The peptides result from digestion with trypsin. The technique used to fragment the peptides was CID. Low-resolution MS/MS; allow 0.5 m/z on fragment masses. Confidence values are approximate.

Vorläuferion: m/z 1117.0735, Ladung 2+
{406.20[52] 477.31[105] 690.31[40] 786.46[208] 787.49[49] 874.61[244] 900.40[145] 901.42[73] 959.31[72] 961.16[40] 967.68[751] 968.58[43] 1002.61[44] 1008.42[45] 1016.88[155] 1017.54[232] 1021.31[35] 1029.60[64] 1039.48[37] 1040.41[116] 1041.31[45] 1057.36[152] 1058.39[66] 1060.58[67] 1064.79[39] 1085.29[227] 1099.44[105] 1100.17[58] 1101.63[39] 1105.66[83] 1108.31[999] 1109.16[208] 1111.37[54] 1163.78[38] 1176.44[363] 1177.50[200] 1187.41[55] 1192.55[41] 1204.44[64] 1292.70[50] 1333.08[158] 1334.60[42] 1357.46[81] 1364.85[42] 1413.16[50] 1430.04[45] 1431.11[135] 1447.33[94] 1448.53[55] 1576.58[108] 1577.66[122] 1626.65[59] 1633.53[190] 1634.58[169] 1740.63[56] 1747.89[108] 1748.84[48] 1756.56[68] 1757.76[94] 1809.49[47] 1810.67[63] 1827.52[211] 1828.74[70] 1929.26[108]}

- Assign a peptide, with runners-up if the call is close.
  #1 TVVWNGPM[Oxidation]GVFENPVLATGTK	0.99

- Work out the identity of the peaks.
    406.20 y(4)
  477.31 y(5)
  786.46 y(8)
  787.49 y(8) isotope
  874.61 y(17)²⁺
  900.40 y(9)
  967.68 y(18)²⁺
  1016.88 y(19)²⁺
  1039.48 b(10)-H2O
  1040.41 b(10)-NH3
  1041.31 b(10)-NH3 isotope
  1057.36 b(10)
  1058.39 b(10) isotope
  1108.31 prec-H2O²⁺
  1176.44 y(11)
  1177.50 y(11) isotope
  1187.41 b(11)-NH3
  1204.44 b(11)
  1447.33 b(13)
  1448.53 b(13) isotope
  1576.58 y(15)
  1577.66 y(15) isotope
  1626.65 b(15)-NH3
  1633.53 y(16)
  1634.58 y(16) isotope
  1747.89 y(17)
  1748.84 y(17) isotope
  1756.56 b(16)
  1810.67 b(17)-NH3

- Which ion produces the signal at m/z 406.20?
  The peak at m/z 406.20 comes from y(4), that is, the last 4 residues (TGTK), charge 1+.

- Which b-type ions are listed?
  b10, b11, b13 and b16.

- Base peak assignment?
  m/z 1108.31 = prec-H2O²⁺; the whole peptide after loss of water.